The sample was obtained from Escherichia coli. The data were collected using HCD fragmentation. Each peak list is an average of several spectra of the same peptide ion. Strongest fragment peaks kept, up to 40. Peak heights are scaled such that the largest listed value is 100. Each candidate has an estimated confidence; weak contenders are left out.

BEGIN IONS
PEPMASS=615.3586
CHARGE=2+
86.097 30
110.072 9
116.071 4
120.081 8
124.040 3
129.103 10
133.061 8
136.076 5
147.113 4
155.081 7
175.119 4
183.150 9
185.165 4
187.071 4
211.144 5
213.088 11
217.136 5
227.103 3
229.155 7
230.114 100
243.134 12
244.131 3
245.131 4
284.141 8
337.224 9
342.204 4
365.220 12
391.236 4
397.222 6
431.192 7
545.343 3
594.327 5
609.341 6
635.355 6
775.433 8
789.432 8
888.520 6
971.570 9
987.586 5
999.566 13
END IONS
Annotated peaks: y1 175.119, y5 545.343, y7 775.433, y8 888.520, y9 987.586, b2 243.134, b3 342.204, Imm-L/I 86.097
Proposed peptide: LEVITEGVLTR
Conf.: very strong, 99%
Next best: n/a
Modified residues: none; Matched intensity: 19%; Bond coverage: 5 of 10; Order taken from the database: L1-E2, T5-E6, G7-T10